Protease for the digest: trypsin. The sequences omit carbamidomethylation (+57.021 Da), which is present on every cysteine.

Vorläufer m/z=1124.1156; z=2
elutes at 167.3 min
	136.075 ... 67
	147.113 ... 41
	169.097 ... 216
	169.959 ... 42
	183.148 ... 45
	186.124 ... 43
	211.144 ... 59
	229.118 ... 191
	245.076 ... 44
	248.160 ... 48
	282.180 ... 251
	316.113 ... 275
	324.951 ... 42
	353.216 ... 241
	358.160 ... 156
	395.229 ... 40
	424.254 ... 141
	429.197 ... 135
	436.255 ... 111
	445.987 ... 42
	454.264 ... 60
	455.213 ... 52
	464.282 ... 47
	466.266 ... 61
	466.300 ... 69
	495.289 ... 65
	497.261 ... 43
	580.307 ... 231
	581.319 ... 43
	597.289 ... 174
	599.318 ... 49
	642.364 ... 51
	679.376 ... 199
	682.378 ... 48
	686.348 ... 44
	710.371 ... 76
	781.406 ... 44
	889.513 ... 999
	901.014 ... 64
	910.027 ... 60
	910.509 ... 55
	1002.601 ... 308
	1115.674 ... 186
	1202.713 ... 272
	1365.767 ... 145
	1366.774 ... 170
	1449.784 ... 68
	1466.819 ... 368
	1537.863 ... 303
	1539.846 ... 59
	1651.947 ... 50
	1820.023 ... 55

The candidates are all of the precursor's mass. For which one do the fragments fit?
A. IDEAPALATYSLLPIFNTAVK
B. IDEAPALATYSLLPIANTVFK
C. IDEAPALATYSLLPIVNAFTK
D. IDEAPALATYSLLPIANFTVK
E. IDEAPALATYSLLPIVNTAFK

IDEAPALATYSLLPIVNAFTK, listed as C. The counts of b and y ions that match are 16 for A, 16 for B, 20 for C, 16 for D and 18 for E.

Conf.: 99%
Ions assigned:
136.075 imm Y
147.113 y1
169.097 int(AP)
183.148 int(LP-CO)
211.144 int(LP)
229.118 b2
245.076 int(DE)
248.160 y2
282.180 int(PAL)
316.113 int(DEA)
353.216 int(APAL)
358.160 b3
395.229 y3
424.254 int(PIVN)
429.197 b4
454.264 int(PALAT)
466.266 y4
495.289 int(PIVNA)
580.307 y5
597.289 b6
642.364 int(PIVNAF)
679.376 y6
682.378 a7
710.371 b7
781.406 b8
889.513 y8
901.014 y17-H2O++
910.027 y17++
1002.601 y9
1115.674 y10
1202.713 y11
1365.767 y12
1366.774 y12 isotope
1449.784 y13-NH3
1466.819 y13
1537.863 y14